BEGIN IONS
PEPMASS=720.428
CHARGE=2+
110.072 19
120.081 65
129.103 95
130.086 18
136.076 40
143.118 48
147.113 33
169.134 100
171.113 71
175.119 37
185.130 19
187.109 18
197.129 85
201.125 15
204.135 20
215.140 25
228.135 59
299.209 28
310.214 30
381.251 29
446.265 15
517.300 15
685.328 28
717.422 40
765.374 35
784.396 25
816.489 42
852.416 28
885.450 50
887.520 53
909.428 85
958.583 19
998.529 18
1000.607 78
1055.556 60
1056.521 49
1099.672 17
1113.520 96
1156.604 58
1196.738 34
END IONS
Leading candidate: SGVPVLAVSLALEGK
Estimated confidence: secure, 99%
Not ruled out: none
Mods: none; Theoretical neutral mass: 1438.8395 Da; Matched intensity: 32%; Bond coverage: 10 of 14; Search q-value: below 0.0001; Protein match: Programmed cell death protein 4 (PDCD4, Q53EL6); Protein's organism: Homo sapiens; Observed mass: 1438.841 Da; Order not shown by the fragments: S1-V3, S9-L10, L12-E13
Peak annotations: 129.103 is y1-H2O, 130.086 is y1-NH3, 147.113 is y1, 187.109 is y2-NH3, 204.135 is y2, 310.214 is int. PVL, 381.251 is int. PVLA, 446.265 is y4, 517.300 is y5, 717.422 is y7, 816.489 is y8, 887.520 is y9, 1000.607 is y10, 1099.672 is y11, 1196.738 is y12

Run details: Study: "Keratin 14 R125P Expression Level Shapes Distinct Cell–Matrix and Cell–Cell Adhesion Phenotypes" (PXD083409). Taxonomy: Homo sapiens. Enzyme: trypsin. Acquired on Q Exactive HF.